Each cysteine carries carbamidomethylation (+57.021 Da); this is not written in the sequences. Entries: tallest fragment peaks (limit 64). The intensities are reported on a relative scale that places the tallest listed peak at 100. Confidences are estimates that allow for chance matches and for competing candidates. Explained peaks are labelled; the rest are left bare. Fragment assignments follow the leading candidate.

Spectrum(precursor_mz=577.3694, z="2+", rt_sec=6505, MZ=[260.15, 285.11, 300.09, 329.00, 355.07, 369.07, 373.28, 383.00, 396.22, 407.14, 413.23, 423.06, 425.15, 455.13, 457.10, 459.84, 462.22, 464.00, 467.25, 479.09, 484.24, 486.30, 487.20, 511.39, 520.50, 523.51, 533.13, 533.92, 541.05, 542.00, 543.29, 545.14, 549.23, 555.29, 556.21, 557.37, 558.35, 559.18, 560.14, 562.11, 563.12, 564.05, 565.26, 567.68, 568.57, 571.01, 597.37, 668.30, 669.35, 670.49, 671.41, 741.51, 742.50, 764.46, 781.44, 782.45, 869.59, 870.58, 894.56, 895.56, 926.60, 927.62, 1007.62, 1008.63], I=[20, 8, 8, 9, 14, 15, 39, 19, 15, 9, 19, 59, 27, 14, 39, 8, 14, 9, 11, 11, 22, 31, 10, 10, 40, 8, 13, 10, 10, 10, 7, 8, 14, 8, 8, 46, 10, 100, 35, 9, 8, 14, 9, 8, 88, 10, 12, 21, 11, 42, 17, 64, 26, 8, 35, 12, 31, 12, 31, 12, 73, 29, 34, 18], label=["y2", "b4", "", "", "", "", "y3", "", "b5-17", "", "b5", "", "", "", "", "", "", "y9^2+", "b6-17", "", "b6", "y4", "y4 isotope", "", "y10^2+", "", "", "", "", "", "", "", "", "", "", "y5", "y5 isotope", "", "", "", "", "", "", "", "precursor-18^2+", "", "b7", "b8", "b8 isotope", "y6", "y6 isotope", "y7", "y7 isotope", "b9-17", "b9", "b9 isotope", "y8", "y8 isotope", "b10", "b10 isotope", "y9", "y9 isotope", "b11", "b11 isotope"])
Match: GGIGQALALLLK [firm]
Modifications: none | Monoisotopic mass: 1152.7230 Da | Intensity explained: 61% | Species: Escherichia coli | Cleavage: one end was not made by the enzyme | Order not shown by the fragments: none

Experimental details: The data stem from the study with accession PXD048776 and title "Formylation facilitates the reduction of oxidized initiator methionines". Origin (species): Escherichia coli. Sample conditions: method: C18 nanoLC, Orbitrap Fusion Lumos, positive mode, DDA CID. Digested with trypsin. Fragmentation was done with CID. Expect fragment mass errors of up to 0.5 m/z.